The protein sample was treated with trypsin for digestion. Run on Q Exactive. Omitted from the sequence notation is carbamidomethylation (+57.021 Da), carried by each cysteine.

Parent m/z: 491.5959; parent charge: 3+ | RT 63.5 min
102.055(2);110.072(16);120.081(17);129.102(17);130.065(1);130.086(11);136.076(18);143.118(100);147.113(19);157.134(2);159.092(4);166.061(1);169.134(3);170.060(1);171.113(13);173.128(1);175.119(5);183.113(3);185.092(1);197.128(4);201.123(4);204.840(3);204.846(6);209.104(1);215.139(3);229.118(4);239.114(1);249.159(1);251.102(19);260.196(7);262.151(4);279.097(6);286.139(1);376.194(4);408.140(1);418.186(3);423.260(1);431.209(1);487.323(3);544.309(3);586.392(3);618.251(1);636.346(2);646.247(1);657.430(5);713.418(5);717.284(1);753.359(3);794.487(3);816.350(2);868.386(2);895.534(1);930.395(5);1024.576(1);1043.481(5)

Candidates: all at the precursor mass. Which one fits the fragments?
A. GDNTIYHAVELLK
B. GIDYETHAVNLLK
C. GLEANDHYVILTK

GIDYETHAVNLLK (B).

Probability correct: 0.99
What each peak is: 143.118 a2, 251.102 internal DY-CO, 147.113 y1, 136.076 Imm-Y, 129.102 y1-H2O, 110.072 Imm-H, 171.113 b2, 130.086 y1-NH3, 260.196 y2, 279.097 internal DY, 657.430 y6, 201.123 internal ID-CO, 229.118 internal ID, 487.323 y4, 586.392 y5, 794.487 y7, 102.055 Imm-E, 816.350 b7, 239.114 internal TH, 1024.576 y9, 895.534 y8, 408.140 internal DYE, 286.139 b3, 209.104 internal HA